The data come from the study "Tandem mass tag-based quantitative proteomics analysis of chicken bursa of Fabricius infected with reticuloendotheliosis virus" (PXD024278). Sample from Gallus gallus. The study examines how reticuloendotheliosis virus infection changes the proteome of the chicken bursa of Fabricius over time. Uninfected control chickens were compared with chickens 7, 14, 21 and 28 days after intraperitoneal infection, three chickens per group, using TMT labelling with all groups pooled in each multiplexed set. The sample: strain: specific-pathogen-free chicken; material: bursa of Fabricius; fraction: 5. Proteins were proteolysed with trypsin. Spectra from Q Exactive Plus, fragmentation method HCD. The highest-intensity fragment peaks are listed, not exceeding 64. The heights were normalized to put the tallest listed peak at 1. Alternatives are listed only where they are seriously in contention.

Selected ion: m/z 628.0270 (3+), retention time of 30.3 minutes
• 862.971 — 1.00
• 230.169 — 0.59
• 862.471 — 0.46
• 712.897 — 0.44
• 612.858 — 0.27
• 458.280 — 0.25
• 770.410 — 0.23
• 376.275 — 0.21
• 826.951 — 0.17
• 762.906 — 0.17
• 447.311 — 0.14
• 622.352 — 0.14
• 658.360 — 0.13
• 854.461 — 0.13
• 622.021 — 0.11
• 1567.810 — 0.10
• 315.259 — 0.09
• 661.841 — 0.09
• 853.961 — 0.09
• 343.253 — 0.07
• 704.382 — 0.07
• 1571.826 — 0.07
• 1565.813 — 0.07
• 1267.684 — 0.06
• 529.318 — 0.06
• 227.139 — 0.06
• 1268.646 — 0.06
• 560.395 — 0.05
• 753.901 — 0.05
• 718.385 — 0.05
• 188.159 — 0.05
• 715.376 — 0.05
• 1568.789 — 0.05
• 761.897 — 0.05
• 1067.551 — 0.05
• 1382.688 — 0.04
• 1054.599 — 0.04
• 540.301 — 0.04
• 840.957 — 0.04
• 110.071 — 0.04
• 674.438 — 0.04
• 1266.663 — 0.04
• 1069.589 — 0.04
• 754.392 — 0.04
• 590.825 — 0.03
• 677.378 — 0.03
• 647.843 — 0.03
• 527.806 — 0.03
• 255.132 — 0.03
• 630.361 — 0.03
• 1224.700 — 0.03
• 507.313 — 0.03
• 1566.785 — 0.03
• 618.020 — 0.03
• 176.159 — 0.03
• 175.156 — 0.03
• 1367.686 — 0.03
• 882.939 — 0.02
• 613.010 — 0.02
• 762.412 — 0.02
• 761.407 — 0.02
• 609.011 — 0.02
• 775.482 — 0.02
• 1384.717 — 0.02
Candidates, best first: none found